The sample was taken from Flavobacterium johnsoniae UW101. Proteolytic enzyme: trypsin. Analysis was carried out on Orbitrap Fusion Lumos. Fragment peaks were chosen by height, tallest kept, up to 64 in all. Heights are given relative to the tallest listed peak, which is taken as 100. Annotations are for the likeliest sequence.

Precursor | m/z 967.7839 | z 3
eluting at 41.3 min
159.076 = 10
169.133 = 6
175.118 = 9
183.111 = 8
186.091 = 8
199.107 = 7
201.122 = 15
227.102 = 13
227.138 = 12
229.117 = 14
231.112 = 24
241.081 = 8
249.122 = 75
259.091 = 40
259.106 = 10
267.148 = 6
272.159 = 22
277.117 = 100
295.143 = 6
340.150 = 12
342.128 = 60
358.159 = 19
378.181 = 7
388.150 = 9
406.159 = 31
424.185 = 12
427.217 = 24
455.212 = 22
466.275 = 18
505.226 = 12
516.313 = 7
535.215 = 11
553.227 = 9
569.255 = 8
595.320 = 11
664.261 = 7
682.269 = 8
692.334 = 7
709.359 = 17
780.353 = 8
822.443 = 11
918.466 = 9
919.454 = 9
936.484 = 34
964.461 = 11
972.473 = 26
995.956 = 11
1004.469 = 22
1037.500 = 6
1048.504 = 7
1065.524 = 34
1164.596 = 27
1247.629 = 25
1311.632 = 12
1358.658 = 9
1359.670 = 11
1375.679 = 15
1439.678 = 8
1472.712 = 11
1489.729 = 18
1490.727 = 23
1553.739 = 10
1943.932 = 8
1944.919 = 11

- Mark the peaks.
  466.275: y3
595.320: y4
709.359: y5
822.443: y6
936.484: y7
1065.524: y8
1164.596: y9
1311.632: y10
1439.678: y11
1553.739: y12
1004.469: y16++
277.117: b2
424.185: b3
553.227: b4
682.269: b5
692.334: y5-NH3
919.454: y7-NH3
1048.504: y8-NH3
1247.629: y10-CH4SO
1489.729: y12-CH4SO
1943.932: y16-CH4SO
972.473: y16-CH4SO++
995.956: y16-NH3++
259.106: b2-H2O
535.215: b4-H2O
664.261: b5-H2O
249.122: a2
199.107: internal PE-CO
201.122: internal EV-CO
227.102: internal PE
229.117: internal EV
241.081: internal EE-H2O
259.091: internal EE
267.148: internal FF-CO
295.143: internal FF
340.150: internal EEV-H2O
342.128: internal PED
358.159: internal EEV
388.150: internal FEE-H2O
406.159: internal FEE
455.212: internal IPED
505.226: internal FEEV
569.255: internal PEDIN
1490.727: y12-CH4SO isotope
1944.919: y16-CH4SO isotope

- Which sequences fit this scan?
  EFFEEVIPEDINQM[Oxidation]VENLNEYRK
Match confidence: 0.99
Could also be: none

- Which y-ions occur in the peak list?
  y3, y4, y5, y6, y7, y8, y9, y10, y11, y12 and y16.

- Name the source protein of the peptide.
  precorrin-2 dehydrogenase (Fjoh_1506, A5FJT8), residues 147 to 169.